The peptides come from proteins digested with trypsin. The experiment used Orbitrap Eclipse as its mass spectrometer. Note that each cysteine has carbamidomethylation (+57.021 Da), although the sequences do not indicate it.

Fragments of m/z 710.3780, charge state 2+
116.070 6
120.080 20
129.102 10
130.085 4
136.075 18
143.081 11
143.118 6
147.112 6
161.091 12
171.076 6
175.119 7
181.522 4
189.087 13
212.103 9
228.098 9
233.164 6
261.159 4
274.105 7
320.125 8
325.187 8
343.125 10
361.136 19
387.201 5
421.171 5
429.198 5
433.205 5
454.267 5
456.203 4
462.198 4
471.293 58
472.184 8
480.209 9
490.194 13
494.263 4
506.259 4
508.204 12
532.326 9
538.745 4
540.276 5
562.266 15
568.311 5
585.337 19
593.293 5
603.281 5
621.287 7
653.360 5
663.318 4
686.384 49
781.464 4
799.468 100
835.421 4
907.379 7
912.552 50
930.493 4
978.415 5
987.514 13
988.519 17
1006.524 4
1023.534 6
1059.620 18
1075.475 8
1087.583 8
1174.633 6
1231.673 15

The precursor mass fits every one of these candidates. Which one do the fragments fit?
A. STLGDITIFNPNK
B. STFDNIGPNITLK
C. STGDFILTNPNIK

Answer: C
Count of matched b and y ions: 4 for A, 3 for B and 13 for C.

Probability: 99%
Peak labels: 120.08 -> immonium F; 129.10 -> y1-H2O; 130.09 -> y1-NH3; 147.11 -> y1; 161.09 -> a2; 171.08 -> b2-H2O; 189.09 -> b2; 212.10 -> int NP; 228.10 -> b3-H2O; 233.16 -> int FI-CO; 261.16 -> int FI; 274.11 -> int TGD; 320.13 -> int GDF; 325.19 -> int PNI; 343.13 -> b4-H2O; 361.14 -> b4; 421.17 -> int TGDF; 433.21 -> int GDFI; 454.27 -> y4-NH3; 471.29 -> y4; 480.21 -> a5; 490.19 -> b5-H2O; 508.20 -> b5; 568.31 -> y5-NH3; 585.34 -> y5; 593.29 -> a6; 603.28 -> b6-H2O; 621.29 -> b6; 686.38 -> y6; 781.46 -> y7-H2O; 799.47 -> y7; 835.42 -> b8; 912.55 -> y8; 1059.62 -> y9; 1231.67 -> y11